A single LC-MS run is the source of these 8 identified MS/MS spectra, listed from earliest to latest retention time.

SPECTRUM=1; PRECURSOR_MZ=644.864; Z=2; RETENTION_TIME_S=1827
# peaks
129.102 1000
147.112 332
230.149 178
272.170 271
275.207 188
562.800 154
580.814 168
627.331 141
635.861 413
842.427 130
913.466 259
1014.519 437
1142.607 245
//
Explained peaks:
  147.11 y1
  275.21 y2
  842.43 b8
  913.47 b9
  1014.52 b10
  1142.61 b11
  129.10 y1-18
  562.80 b11-18(2+)
  635.86 parent-18(2+)
  230.15 int TK
Putative IDs:
#1 VLGRSEAEATKK 0.90
Modified residues: none; Calculated mass: 1287.7147 Da; Cleavages seen: 4 of 11; Protein: Glutamate / aspartate ABC transporter-ATP binding subunit (gltL, Q88NY5); Precursor neutral mass: 1287.713 Da; Order not fixed by the main ion series: V1-E8

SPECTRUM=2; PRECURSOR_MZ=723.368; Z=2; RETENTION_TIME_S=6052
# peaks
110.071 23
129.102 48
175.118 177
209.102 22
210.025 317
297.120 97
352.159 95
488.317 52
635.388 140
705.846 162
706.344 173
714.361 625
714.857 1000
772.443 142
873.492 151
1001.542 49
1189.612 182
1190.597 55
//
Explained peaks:
  175.12 y1
  488.32 y4
  635.39 y5
  772.44 y6
  873.49 y7
  1001.54 y8
  1189.61 y10
  297.12 b3-17
  714.36 parent-18(2+)
  714.86 parent-17(2+)
  110.07 imm H
Putative IDs:
#1 QQGMQTHFTVLR 0.99
Modified residues: none; Calculated mass: 1444.7245 Da; Cleavages seen: 7 of 11; Protein: UDP-N-acetylmuramate--L-alanine ligase (murC, Q88N75); Precursor neutral mass: 1444.721 Da; Order not fixed by the main ion series: G3-M4, T9-L11

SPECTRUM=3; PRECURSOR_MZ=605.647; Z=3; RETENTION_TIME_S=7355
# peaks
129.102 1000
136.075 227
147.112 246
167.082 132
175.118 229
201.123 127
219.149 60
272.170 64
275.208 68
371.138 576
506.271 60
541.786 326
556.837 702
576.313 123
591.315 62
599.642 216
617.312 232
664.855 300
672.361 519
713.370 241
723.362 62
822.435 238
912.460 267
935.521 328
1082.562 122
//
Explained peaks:
  175.12 y1
  576.31 y5
  713.37 y6
  912.46 y8
  506.27 y9(2+)
  1082.56 y10
  541.79 y10(2+)
  591.32 y11(2+)
  664.86 y12(2+)
  371.14 b3-17
  599.64 parent-18(3+)
Putative IDs:
#1 QMQVFVAVAQHQSVSR 0.99
Modified residues: none; Calculated mass: 1813.9257 Da; Cleavages seen: 8 of 15; Protein: Transcriptional regulator, LysR family (PP_1637, Q88MD6); Precursor neutral mass: 1813.919 Da; Order not fixed by the main ion series: Q1-V4, A9-Q10, Q12-S15

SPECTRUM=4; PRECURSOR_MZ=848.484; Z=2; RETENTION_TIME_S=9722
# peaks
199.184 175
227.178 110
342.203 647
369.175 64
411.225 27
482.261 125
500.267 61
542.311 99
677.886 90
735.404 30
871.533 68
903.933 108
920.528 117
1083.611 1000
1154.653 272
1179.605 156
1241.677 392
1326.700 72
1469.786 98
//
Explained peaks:
  871.53 y7
  1083.61 y9
  1154.65 y10
  1241.68 y11
  677.89 y12(2+)
  1469.79 y13
  735.40 y13(2+)
  227.18 b2
  342.20 b3
  542.31 b5
  199.18 a2
Putative IDs:
#1 LLDLSAPDIIVRNEK 0.90
Modified residues: none; Calculated mass: 1694.9567 Da; Cleavages seen: 6 of 14; Protein: DNA-directed RNA polymerase subunit beta' (rpoC, Q88QP1); Precursor neutral mass: 1694.953 Da; Order not fixed by the main ion series: P7-D8, I9-K15

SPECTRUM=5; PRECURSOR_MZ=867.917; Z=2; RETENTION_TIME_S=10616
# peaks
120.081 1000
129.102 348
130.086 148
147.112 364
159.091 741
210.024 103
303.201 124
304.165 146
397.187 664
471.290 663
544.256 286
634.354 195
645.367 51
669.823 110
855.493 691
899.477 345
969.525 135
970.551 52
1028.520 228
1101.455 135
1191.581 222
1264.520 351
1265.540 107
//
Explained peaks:
  147.11 y1
  303.20 y3
  471.29 y5
  634.35 y6
  899.48 y8
  1028.52 y9
  1191.58 y10
  669.82 y11(2+)
  397.19 b3
  544.26 b4
  1264.52 b9
  129.10 y1-18
  130.09 y1-17
  120.08 imm F
  159.09 imm W
Putative IDs:
#1 (pyro)-QVWFYEHQYPAGVK 0.99
Modified residues: cyclisation to pyroglutamate on the N-terminus; Calculated mass: 1733.8202 Da; Cleavages seen: 8 of 13; Protein: site-specific DNA-methyltransferase (adenine-specific) (hsdM, Q88DS8); Precursor neutral mass: 1733.819 Da; Order not fixed by the main ion series: Q1-W3, H7-Q8, P10-A11, G12-V13

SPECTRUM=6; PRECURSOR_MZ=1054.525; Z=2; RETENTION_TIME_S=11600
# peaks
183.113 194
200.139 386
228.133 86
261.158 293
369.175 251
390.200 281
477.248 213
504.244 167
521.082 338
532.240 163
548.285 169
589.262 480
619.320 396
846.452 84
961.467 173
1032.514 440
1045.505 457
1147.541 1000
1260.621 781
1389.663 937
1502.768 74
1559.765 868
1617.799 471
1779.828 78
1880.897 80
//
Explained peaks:
  477.25 y4
  548.29 y5
  619.32 y6
  846.45 y8
  961.47 y9
  1032.51 y10
  1260.62 y12
  1389.66 y13
  1559.77 y15
  1779.83 y17
  1880.90 y18
  228.13 b2
  369.18 b4-17
  532.24 b5-17
  589.26 b6-17
  200.14 a2
  1045.51 parent-18(2+)
Putative IDs:
#1 QVTGYGLEIDADNIAAC(cam)VAK 0.90
Modified residues: carbamidomethylation on C17; Calculated mass: 2107.0256 Da; Cleavages seen: 11 of 19; Protein: Methionine biosynthesis protein MetW (metW, Q88CT2); Precursor neutral mass: 2107.035 Da; Order not fixed by the main ion series: Q1-V2, G4-Y5, G6-L7, I9-D10, N13-I14, C17-K20

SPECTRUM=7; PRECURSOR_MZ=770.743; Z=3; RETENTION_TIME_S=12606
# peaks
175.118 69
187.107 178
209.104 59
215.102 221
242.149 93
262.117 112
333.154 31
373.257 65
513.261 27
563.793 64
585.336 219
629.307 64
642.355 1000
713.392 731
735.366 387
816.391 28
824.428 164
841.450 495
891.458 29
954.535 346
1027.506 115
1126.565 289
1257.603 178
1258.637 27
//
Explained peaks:
  175.12 y1
  373.26 y3
  585.34 y5
  642.36 y6
  713.39 y7
  954.54 y9
  215.10 b2
  513.26 b5
  841.45 b8
  1027.51 b10
  1126.57 b11
  563.79 b11(2+)
  1257.60 b12
  629.31 b12(2+)
  824.43 b8-17
  187.11 a2
  242.15 int LQ
Putative IDs:
#1 DVLNAAEKEGVMVLQAGPDVVR 0.99
Modified residues: none; Calculated mass: 2309.2049 Da; Cleavages seen: 12 of 21; Protein: Acetylornithine aminotransferase (argD, P59319); Precursor neutral mass: 2309.207 Da; Order not fixed by the main ion series: D1-V2, L3-A5, A6-K8, E9-G10, L14-Q15, P18-D19

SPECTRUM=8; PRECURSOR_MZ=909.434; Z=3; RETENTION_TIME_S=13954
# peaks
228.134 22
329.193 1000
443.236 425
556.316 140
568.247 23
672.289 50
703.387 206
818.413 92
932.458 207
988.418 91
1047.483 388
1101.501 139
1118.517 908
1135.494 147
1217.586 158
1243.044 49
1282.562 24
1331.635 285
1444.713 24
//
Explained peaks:
  329.19 y3
  443.24 y4
  556.32 y5
  703.39 y6
  818.41 y7
  932.46 y8
  1047.48 y9
  1118.52 y10
  1217.59 y11
  1331.64 y12
  1444.71 y13
  672.29 b7
  988.42 b10
  1135.49 b11
  1282.56 b12
  1101.50 y10-17
  228.13 int IN
Putative IDs:
#1 TSNPNSATSQFFINVADNDFLNPGR 0.99
Modified residues: none; Calculated mass: 2725.2732 Da; Cleavages seen: 14 of 24; Protein: Peptidyl-prolyl cis-trans isomerase (ppiA, Q88EC5); Precursor neutral mass: 2725.280 Da; Order not fixed by the main ion series: T1-A7, T8-Q10, P23-R25

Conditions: The sample was sourced from Pseudomonas putida KT2440. Experimental condition: strain: PaW85 (KT2440 isogenic); material: whole cells; genotype: rluA deletion; medium: M9 glucose + casamino acids; time: mid-log phase. Peptides were produced with trypsin as the protease. Instrument: LTQ Orbitrap XL.